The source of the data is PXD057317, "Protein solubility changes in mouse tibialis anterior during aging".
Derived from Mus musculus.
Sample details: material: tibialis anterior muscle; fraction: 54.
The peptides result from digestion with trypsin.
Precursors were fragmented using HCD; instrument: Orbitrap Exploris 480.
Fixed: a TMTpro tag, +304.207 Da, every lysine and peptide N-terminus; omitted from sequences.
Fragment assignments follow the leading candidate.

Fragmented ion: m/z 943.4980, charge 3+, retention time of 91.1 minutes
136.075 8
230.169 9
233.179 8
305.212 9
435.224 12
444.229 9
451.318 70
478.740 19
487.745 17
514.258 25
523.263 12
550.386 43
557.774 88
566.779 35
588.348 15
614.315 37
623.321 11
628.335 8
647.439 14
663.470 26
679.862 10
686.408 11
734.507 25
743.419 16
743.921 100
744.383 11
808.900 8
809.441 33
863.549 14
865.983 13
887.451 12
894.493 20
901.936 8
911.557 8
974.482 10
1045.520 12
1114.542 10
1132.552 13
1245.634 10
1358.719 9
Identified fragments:
* 451.32 = y1
* 550.39 = y2
* 663.47 = y3
* 734.51 = y4
* 863.55 = y5
* 628.34 = b3
* 887.45 = b6
* 444.23 = b6^2
* 974.48 = b7
* 487.75 = b7^2
* 1045.52 = b8
* 523.26 = b8^2
* 1132.55 = b9
* 566.78 = b9^2
* 1245.63 = b10
* 623.32 = b10^2
* 1358.72 = b11
* 679.86 = b11^2
* 744.38 = b12^2
* 808.90 = b13^2
* 901.94 = b15^2
* 435.22 = b6-H2O^2
* 478.74 = b7-H2O^2
* 514.26 = b8-H2O^2
* 1114.54 = b9-H2O
* 557.77 = b9-H2O^2
* 614.32 = b10-H2O^2
* 136.08 = imm(Y)
* 305.21 = whole tag
Candidate peptides:
1) HGETSASASLLEEADYEALVK (confidence 0.99)
Modifications: only the fixed ones
Formula: C111[13C]14H200N26[15N]4O43
Calculated mass: 2827.4737 Da
Precursor mass error: -0.5 ppm
Intensity explained: 70%
Bonds covered: 15 of 20
Protein: Titin (Ttn, A2ASS6)
Protein positions: 1164-1184
Order not shown by the fragments: H1-E3, T4-A6, A14-D15